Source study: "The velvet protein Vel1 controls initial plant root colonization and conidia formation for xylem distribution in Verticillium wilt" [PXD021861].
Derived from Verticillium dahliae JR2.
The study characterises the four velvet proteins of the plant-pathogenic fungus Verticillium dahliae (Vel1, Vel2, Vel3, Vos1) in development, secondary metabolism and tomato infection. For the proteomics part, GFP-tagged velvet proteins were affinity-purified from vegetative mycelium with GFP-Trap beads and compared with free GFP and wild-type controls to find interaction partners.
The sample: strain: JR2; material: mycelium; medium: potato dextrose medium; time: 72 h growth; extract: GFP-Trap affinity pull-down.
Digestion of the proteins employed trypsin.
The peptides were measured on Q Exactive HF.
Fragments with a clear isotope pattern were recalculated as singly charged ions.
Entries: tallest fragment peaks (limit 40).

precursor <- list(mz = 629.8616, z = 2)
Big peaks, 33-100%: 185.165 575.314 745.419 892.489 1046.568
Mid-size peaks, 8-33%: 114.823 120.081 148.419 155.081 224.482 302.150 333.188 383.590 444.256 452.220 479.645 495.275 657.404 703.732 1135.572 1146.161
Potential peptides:
1. LVGPFGILESAR - 99%
Chemical formula: C58H95N15O16
Error: +0.4 ppm
Backbone bonds with an ion: 6 of 11
Protein match: ACT domain-containing protein (BJF96_g7931, A0A2J8CV05)
Taxon: Verticillium dahliae
Observed mass: 1257.709 Da
Residues the ladder does not order: L1-V2, G6-I7, L8-E9, S10-R12
Identified fragments: 120.081 (imm(F)), 155.081 (internal GP), 185.165 (a2), 302.150 (internal GPF), 333.188 (y3), 495.275 (y9^2), 575.314 (y5), 745.419 (y7), 892.489 (y8), 1046.568 (y10)